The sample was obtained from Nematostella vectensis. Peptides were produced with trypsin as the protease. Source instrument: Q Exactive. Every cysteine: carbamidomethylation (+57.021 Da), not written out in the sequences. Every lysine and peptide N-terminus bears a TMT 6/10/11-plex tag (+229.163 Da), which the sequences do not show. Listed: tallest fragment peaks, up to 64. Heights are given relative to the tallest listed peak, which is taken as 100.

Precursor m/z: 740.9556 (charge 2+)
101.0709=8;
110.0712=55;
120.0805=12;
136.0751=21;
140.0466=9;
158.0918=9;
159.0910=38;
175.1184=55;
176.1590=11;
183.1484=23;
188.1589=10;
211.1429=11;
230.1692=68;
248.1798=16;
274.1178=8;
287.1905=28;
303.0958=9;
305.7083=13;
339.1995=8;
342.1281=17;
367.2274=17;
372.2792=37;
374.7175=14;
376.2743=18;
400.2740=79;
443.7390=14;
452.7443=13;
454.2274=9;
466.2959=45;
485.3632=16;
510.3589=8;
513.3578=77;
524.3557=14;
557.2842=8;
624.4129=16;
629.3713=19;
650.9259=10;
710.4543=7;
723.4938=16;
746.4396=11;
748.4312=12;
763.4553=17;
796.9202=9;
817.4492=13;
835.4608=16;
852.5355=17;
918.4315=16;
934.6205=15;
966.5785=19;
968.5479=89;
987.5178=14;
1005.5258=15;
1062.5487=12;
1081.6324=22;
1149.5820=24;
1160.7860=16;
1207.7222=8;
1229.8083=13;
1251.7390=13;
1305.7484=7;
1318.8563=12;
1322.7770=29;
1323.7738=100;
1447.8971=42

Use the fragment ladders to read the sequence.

Given a precursor m/z of 740.9556 and a charge of 2+, the neutral mass equals 1479.897 Da.

y series from the C-terminal end, starting value H2O + H+ (19.018):
y1 175.1184: +156.1006 = R
y ion 629.3713: +454.2529 = an unread stretch
y ion 968.5479: +339.1766 = an unread stretch
y ion 1081.6324: +113.0845 = L/I
Last y -> MH+ (whole peptide): 399.27 = tentatively A + V, or G + L/I, after taking off the terminal +229.16, order unknown

b fragments, read from the N-terminus, starting with one proton (1.007):
b1 287.1905: +286.1832 = G with the terminal +229.16
b2 400.2740: +113.0835 = L/I
b3 513.3578: +113.0838 = L/I
b5 723.4938: +210.1360 = tentatively L/I + P, order unknown
b6 852.5355: +129.0417 = E
b7 966.5785: +114.0430 = N
b9 1207.7222: +241.1437 = tentatively L/I + Q, order unknown
What remains between the final b ion and the whole peptide (MH+, less water)? 255.17 = tentatively R + V, order unknown

The complement of y 175.1184 lies 99.07 from b 1207.7222: V

So far the sequence reads GLL[gap 210.1360]EN[gap 241.1437]VR, with masses in place of the unread parts. L = Leu or Ile.

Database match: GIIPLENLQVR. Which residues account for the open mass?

PL weighs 210.137, for the gap of 210.1360.
LQ weighs 241.143, for the gap of 241.1437.
Its calculated mass is 1479.898 Da, and the precursor gives 1479.897.

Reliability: high
What each peak is: immonium Q 101.0709, y(1)-NH3 158.0918, y(1) 175.1184, tag ion 230.1692, b(1) 287.1905, a(2) 372.2792, b(2) 400.2740, internal-PLEN 454.2274, a(3) 485.3632, b(3) 513.3578, y(5) 629.3713, b(5) 723.4938, b(6) 852.5355, b(7) 966.5785, y(8) 968.5479, y(9) 1081.6324, b(9) 1207.7222